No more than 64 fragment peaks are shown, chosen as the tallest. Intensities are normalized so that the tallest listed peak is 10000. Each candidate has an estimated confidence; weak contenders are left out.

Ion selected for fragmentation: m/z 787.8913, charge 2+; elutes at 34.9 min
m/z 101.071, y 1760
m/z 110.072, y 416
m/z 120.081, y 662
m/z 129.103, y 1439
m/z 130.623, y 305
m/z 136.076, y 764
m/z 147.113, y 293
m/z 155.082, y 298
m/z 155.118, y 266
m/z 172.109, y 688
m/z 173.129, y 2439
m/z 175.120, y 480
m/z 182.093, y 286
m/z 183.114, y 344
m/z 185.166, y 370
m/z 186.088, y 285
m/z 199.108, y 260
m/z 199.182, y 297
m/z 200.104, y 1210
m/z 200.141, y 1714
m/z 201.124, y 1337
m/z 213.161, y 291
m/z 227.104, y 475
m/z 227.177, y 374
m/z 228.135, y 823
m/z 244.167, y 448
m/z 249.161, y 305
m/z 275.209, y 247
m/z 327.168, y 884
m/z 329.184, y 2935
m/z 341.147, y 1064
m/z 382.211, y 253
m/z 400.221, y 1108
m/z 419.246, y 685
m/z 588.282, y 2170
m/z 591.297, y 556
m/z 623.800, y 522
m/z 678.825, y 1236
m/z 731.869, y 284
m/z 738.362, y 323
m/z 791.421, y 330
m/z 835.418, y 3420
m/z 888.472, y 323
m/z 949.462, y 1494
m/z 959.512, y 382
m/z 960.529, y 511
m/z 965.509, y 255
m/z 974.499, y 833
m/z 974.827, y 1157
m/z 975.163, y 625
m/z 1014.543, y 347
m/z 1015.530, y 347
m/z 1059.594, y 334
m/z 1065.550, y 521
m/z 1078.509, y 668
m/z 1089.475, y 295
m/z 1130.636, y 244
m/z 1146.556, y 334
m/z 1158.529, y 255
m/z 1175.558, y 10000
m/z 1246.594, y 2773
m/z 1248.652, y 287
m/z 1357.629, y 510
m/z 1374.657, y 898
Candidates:
1. TVQAPENPFGDMLR | very high, 99%
Chemical formula: C68H107N19O22S; Error: +7.7 ppm; Matched intensity: 74%; Protein's organism: Nitratidesulfovibrio vulgaris; Observed mass: 1573.768 Da
Ions assigned: 101.07 is imm Q, 120.08 is imm F, 172.11 is internal QA-CO, 173.13 is a2, 175.12 is y1, 183.11 is b2-H2O, 199.11 is internal PE-CO, 200.10 is internal QA, 200.14 is internal VQ-CO, 201.12 is b2, 227.10 is internal PE, 228.14 is internal VQ, 329.18 is b3, 341.15 is internal PEN, 382.21 is b4-H2O, 400.22 is b4, 419.25 is y3, 588.28 is y10(2+), 591.30 is y5, 623.80 is y11(2+), 678.83 is y12-H2O(2+), 738.36 is y6, 835.42 is y7, 949.46 is y8, 1078.51 is y9, 1158.53 is y10-NH3, 1175.56 is y10, 1246.59 is y11, 1357.63 is y12-NH3, 1374.66 is y12

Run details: Organisms in this study: Nitratidesulfovibrio vulgaris str. Hildenborough and Methanococcus maripaludis S2. Experimental condition: material: whole cells; medium: CCMA medium, anaerobic, 37 °C; time: stationary phase. Proteins were subjected to digestion with trypsin. MS instrument: Orbitrap Exploris 480 | fragmentation: HCD.